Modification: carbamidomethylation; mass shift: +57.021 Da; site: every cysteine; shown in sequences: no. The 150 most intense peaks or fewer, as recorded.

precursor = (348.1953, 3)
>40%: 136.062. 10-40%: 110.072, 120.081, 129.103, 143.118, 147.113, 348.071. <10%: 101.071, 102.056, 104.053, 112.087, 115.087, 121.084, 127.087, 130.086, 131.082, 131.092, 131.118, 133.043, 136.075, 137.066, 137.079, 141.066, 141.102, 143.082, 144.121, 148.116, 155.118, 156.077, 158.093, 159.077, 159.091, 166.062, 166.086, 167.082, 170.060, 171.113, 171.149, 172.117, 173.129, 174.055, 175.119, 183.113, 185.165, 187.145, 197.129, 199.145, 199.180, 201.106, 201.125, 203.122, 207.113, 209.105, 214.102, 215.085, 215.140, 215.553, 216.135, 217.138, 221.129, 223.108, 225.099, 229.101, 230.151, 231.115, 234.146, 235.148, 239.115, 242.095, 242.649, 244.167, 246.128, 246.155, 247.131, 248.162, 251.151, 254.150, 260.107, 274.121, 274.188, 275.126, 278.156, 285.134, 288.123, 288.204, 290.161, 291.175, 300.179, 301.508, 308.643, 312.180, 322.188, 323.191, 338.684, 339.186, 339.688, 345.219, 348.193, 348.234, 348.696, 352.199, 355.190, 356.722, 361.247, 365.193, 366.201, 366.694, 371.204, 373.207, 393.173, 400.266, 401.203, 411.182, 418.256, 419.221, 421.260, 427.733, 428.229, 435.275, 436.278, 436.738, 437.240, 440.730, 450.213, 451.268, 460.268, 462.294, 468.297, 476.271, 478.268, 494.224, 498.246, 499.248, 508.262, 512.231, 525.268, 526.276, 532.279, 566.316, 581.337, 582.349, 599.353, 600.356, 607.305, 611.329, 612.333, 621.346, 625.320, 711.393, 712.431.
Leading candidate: GICIHTLTK
Estimated confidence: confident
Mods: only the fixed ones; Molecular formula: C45H79N13O13S; Theoretical neutral mass: 1041.5641 Da; Precursor mass error: -0.0 ppm; Precursor neutral mass: 1041.564 Da
Annotation: y1 (147.11); y2 (248.16); y3 (361.25); y4 (462.29); y5 (599.35); y5^2+ (300.18); y6 (712.43); y6^2+ (356.72); y7^2+ (436.74); b2 (171.11); y1-18 (129.10); y1-17 (130.09); y2-18 (230.15); y5-18 (581.34); y5-18^2+ (291.18); y7-18^2+ (427.73); y7-17^2+ (428.23); a2 (143.12); internal IHT (352.20); internal CIH (411.18); internal CIHT (512.23); immonium H (110.07); immonium C(cam) (133.04); y1-17 13C (131.09); a2 13C (144.12); y1 13C (148.12); b2 13C (172.12); y7^2+ 13C (437.24); y5 13C (600.36)

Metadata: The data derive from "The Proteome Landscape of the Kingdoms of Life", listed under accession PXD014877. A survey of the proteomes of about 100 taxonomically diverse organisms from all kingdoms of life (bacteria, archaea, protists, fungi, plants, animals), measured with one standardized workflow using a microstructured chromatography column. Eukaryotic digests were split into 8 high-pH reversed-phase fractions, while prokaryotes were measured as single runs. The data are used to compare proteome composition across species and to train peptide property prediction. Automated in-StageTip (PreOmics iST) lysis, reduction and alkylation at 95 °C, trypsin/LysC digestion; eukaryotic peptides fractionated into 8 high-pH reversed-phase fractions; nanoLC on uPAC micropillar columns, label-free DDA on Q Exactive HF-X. Sample details: organism: Gallus gallus; fraction: high-pH fraction 7. Digestion of the proteins employed trypsin. Fragmentation used: HCD.